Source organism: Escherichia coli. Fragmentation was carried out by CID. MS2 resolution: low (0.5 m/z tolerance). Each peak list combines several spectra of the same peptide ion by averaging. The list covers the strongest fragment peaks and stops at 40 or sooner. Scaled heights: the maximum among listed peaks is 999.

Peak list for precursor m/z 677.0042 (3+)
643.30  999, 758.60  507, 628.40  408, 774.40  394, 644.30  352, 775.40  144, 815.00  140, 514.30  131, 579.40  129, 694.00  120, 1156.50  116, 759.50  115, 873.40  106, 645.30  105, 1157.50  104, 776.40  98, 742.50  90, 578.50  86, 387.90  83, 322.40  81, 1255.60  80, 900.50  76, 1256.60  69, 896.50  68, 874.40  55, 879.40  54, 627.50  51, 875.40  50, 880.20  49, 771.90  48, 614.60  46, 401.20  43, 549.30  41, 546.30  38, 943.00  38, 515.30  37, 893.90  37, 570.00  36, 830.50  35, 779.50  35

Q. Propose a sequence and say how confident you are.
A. GTIELPEGVEMVMPGDNIK, secure, 99%

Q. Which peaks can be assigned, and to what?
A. 322.40 is y6++; 387.90 is y7++; 401.20 is b4; 514.30 is b5; 515.30 is b5 iso1; 546.30 is y5; 570.00 is b11-H2O++; 628.40 is b12++; 643.30 is y6; 644.30 is y6 iso1; 694.00 is b13++; 742.50 is b14++; 758.60 is y14++; 774.40 is y7; 775.40 is y7 iso1; 779.50 is b8-H2O; 815.00 is y15++; 873.40 is y8; 874.40 is y8 iso1; 879.40 is y16++; 896.50 is b9; 1156.50 is b11; 1157.50 is b11 iso1; 1255.60 is b12; 1256.60 is b12 iso1

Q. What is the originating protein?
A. Elongation factor Tu 2 (tufB, P0CE48), residues 340 to 358 (shared; other genes: 1).